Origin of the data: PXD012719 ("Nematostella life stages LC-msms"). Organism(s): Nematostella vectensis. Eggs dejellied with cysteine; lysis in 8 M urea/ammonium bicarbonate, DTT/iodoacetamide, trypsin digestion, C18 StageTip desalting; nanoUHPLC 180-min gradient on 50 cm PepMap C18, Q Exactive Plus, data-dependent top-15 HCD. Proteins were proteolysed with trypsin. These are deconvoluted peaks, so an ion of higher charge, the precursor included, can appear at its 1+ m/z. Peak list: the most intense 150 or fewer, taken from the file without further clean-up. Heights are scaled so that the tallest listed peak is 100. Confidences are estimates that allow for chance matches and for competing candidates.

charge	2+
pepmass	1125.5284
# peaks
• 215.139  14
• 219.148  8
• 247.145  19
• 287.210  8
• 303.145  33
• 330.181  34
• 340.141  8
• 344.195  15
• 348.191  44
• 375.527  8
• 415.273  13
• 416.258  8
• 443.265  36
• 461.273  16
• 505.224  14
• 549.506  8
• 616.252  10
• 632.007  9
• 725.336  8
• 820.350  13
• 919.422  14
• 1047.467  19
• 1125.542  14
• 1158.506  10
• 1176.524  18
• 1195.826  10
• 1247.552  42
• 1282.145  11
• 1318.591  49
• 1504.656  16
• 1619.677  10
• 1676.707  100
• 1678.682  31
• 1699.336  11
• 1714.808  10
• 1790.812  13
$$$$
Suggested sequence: VFTLLGDGEAAEGAVWEAMHF (prob. 99%)
PTMs: none | Chemical formula: C103H148N24O31S | Calculated monoisotopic mass: 2249.0463 Da | Explained intensity: 74% | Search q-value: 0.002 | Neutral mass: 2249.042 Da | Cleavage: one end was not made by the enzyme | Order taken from the database: V1-F2, G8-E9, G13-A14, W16-E17, A18-M19, H20-F21
Annotation:
| m/z | ion |
|---|---|
| 215.139 | int. TL |
| 219.148 | a2 |
| 247.145 | b2 |
| 303.145 | y2 |
| 330.181 | b3-H2O |
| 348.191 | b3 |
| 443.265 | b4-H2O |
| 461.273 | b4 |
| 505.224 | y4 |
| 616.252 | y5-H2O |
| 820.350 | y6 |
| 919.422 | y7 |
| 1047.467 | y9 |
| 1158.506 | y10-H2O |
| 1176.524 | y10 |
| 1247.552 | y11 |
| 1318.591 | y12 |
| 1504.656 | y14 |
| 1619.677 | y15 |
| 1676.707 | y16 |